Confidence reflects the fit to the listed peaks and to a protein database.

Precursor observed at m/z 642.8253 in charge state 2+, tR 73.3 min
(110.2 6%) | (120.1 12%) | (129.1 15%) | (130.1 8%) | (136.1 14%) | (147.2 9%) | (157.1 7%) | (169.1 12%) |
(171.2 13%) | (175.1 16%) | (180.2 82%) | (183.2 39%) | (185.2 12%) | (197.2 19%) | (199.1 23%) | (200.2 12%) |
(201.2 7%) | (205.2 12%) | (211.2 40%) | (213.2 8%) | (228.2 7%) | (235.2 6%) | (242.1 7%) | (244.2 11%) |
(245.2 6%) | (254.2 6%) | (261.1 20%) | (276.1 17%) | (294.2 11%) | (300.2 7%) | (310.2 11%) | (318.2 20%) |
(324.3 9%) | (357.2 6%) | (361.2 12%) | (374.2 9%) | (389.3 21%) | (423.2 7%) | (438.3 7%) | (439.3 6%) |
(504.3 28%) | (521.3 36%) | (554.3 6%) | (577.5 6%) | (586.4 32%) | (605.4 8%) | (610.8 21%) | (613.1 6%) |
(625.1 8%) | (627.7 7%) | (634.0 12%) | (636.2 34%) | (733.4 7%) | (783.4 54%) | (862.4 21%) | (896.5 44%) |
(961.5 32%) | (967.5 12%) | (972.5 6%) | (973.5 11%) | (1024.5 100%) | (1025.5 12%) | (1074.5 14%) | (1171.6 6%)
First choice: LM[Oxidation]GALFDFAQR 0.99
Modifications: oxidation on M2
Elemental formula: C58H89N15O16S
Theoretical neutral mass: 1283.6332 Da
Share of listed intensity explained: 44%
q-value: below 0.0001
Source protein: Putative GCN5-related N-acetyltransferase (SPN3US_0104, G5DEJ7)
Observed mass: 1283.636 Da
Order taken from the database: A9-Q10
Peak labels: 175.1 y1, 374.2 y3, 521.3 y4, 636.2 y5, 783.4 y6, 896.5 y7, 967.5 y8, 1024.5 y9, 1171.6 y10, 586.4 y10^2, 261.1 b2, 318.2 b3, 389.3 b4, 157.1 y1-H2O, 357.2 y3-NH3, 244.2 b2-NH3, 300.2 b3-H2O, 361.2 a4, 634.0 p-H2O^2, 120.1 Imm-F, 1025.5 y9 M+1

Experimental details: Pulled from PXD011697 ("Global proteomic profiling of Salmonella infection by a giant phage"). Organism of origin: Salmonella phage SPN3US. Sample conditions: material: cells; medium: M9CA medium with glucose. The peptides result from digestion with trypsin. The measurements were made on Orbitrap Fusion Lumos. The fragment scans are low resolution (about ±0.5 m/z).